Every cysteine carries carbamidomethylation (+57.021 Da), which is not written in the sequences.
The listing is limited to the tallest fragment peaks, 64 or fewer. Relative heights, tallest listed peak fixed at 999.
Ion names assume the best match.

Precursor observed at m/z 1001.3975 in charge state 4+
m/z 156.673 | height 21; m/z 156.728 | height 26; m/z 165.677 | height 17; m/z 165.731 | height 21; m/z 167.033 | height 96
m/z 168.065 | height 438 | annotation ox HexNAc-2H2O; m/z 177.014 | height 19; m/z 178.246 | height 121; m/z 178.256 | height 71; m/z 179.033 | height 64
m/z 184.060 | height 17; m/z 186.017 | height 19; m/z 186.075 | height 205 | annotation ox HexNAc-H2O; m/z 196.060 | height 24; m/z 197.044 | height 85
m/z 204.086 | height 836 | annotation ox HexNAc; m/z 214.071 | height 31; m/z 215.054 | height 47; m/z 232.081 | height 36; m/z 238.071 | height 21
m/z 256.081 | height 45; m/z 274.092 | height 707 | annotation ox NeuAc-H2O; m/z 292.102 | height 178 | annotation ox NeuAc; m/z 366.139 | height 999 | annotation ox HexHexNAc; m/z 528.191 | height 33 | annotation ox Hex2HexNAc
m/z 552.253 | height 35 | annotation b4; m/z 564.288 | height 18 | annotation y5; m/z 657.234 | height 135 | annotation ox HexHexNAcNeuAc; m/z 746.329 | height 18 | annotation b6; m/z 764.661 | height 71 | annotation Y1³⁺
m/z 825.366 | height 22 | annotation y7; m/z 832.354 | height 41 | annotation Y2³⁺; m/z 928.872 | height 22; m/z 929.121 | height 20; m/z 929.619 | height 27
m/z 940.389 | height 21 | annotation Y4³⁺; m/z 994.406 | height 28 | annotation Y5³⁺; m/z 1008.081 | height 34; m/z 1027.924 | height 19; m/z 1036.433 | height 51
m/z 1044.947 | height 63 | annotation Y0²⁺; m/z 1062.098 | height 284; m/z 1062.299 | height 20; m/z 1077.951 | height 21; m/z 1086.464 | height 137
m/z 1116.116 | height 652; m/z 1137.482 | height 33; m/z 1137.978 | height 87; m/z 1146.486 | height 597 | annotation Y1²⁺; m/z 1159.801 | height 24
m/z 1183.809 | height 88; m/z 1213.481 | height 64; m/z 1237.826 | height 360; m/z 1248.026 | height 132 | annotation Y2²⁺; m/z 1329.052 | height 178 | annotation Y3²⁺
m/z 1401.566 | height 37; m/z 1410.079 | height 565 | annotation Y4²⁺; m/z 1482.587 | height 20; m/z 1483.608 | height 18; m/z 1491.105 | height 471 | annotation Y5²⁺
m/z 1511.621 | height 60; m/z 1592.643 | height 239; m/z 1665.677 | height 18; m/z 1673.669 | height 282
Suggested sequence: RHEEGHMLN(HexNAc4Hex5NeuAc1)CTCFGQGR - probable
PTMs: an N-glycan of composition HexNAc4Hex5NeuAc1 on N9
Backbone bonds with an ion: 4 of 16
Protein match: Fibronectin (FN1, P02751)
Taxon: Homo sapiens
Neutral mass: 4001.561 Da
Order not shown by the fragments: R1-E4, G5-H6, M7-C10, T11-C12, F13-R17

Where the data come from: The biological material was derived from Homo sapiens. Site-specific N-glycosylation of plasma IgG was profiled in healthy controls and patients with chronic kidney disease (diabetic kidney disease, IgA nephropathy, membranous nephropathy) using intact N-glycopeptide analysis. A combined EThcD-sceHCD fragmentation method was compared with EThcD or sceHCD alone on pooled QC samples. Proteolysis: trypsin. Instrument and fragmentation method: Orbitrap Fusion Lumos, HCD.